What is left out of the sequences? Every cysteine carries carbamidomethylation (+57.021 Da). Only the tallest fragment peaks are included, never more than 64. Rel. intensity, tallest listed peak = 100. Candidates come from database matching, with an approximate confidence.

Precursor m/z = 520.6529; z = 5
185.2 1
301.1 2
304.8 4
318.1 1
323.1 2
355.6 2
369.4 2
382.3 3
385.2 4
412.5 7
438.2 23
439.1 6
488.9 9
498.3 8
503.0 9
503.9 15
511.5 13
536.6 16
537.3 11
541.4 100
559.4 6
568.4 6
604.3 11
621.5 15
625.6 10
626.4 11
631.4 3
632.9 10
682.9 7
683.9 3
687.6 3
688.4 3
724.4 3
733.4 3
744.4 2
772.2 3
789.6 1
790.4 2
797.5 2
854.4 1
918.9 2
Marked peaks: 385.2 = y3 +SLR[Label:13C(6)15N(4)] | 498.3 = y4 +L | 626.4 = y5 +Q | 382.3 = y6 2+ +H | 503.9 = y8 2+ +NE | 568.4 = y9 2+ +E | 625.6 = y10 2+ +D | 682.9 = y11 2+ +N | 621.5 = y15 3+ | 438.2 = b4 | 301.1 = b5 2+ +Y | 511.5 = b8 2+ +HFK[Label:13C(6)15N(2)] | 439.1 = b4 isotope
Candidates: {"ADK[Label:13C(6)15N(2)]DYHFK[Label:13C(6)15N(2)]VDNDENEHQLSLR[Label:13C(6)15N(4)]": "99%"}
Molecular formula: C92[13C]18H165N25[15N]8O39
Source protein: Nucleophosmin (NPM1, P06748)
Position in protein: 25-45
Residues the ladder does not order: A1-D4, F7-K8, V9-D10, N14-E15, S19-R21

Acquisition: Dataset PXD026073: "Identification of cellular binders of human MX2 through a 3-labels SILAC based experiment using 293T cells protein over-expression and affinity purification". Species of origin: Homo sapiens. Conditions of this sample: strain: 293T; material: cell lysate; extract: streptavidin affinity purification. Peptides were produced with trypsin as the protease. The mass spectrometer was LTQ Orbitrap Velos. Expect fragment mass errors of up to 0.5 m/z.